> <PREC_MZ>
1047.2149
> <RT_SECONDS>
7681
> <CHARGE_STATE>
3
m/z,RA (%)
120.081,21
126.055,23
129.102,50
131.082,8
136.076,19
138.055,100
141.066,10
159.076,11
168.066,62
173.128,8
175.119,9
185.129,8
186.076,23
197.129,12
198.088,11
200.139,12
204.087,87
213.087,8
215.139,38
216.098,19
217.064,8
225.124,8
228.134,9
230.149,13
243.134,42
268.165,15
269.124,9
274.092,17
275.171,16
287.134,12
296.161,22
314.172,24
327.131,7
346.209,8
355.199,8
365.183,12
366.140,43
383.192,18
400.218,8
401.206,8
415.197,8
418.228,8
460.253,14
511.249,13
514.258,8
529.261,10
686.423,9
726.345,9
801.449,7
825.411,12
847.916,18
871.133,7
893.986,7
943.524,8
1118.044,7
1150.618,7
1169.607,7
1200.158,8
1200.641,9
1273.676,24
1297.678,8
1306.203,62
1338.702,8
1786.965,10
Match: ELASQPDVD(-h2o)GFLVGGASLKPEFVDIINAKQ
Estimated confidence: very low, 35%
Ions assigned: {"275.17": "y2", "346.21": "y3", "460.25": "y4", "686.42": "y6", "801.45": "y7", "1273.68": "y11", "1786.97": "y17", "893.99": "y17++", "943.52": "y18++", "1150.62": "y22++", "1200.16": "y23++", "1306.20": "y25++", "243.13": "b2", "314.17": "b3", "401.21": "b4", "529.26": "b5", "1297.68": "y25-NH3++", "225.12": "b2-H2O", "296.16": "b3-H2O", "383.19": "b4-H2O", "511.25": "b5-H2O", "215.14": "a2", "198.09": "internal-GAS-H2O", "216.10": "internal-GAS", "269.12": "internal-ASQ-H2O", "287.13": "internal-ASQ", "355.20": "internal-KPE", "400.22": "internal-LASQ", "415.20": "internal-D(-h2o)GFL", "120.08": "immonium F"}

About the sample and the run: Sample: Homo sapiens. Sample conditions: strain: LN308 glioblastoma cell line; material: conditioned medium (secretome); medium: serum-free DMEM; extract: ethanol-precipitated proteins, tryptic digest. The digest was prepared with trypsin. Spectra were acquired by HCD fragmentation; the instrument was Q Exactive.